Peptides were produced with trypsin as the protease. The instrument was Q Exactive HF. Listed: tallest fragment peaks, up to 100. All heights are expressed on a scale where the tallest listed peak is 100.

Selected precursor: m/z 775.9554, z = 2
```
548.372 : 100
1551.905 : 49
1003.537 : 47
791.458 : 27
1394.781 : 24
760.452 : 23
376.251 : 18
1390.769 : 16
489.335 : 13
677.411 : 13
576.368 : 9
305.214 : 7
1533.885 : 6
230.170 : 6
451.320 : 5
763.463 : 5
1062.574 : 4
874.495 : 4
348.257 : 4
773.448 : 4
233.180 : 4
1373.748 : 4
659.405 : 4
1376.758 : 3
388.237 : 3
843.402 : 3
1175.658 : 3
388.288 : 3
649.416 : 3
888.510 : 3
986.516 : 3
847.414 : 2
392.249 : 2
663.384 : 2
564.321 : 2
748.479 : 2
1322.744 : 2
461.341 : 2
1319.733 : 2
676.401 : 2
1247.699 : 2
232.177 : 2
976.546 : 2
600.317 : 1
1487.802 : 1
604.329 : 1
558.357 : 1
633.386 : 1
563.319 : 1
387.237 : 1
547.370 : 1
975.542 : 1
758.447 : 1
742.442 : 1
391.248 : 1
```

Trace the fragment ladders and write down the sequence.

The precursor, m/z 775.9554 with charge state 2+, has neutral mass 1549.896 Da.

y series, read from the C-terminus, beginning at water plus a proton (19.018):
y1 451.320: +432.302 = K(+304.21)
y2 548.372: +97.052 = P
y4 760.452: +212.080 = a gap that may be D + P (this step gives no order)
y5 874.495: +114.043 = N
y6 975.542: +101.047 = T
y7 1062.574: +87.032 = S
y8 1175.658: +113.084 = L/I
Going from the last y ion to the whole peptide (MH+): 375.25 = A with the terminal +304.21

b ladder, read from the N-terminal end, beginning with a proton (1.007):
b1 376.251: +375.244 = A with the terminal +304.21
b2 489.335: +113.084 = L/I
b3 576.368: +87.033 = S
b4 677.411: +101.043 = T
b5 791.458: +114.047 = N
b6 888.510: +97.052 = P
b7 1003.537: +115.027 = D
Beyond the last b ion, up to the whole peptide (MH+, less water): 529.36 = a gap that may be K(+304.21) + P (this step gives no order)

matched_peptide = (tmtpro)-ALSTNPDPK(tmtpro); calculated_mass = 1549.896 Da. The ladders do not distinguish L from I.

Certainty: 99%
Annotation:
451.320	y1
548.372	y2
760.452	y4
874.495	y5
975.542	y6
1062.574	y7
1175.658	y8
376.251	b1
489.335	b2
576.368	b3
677.411	b4
791.458	b5
888.510	b6
1003.537	b7
742.442	y4-H2O
558.357	b3-H2O
659.405	b4-H2O
773.448	b5-H2O
986.516	b7-NH3
348.257	a1
461.341	a2
649.416	a4
763.463	a5
305.214	tag ion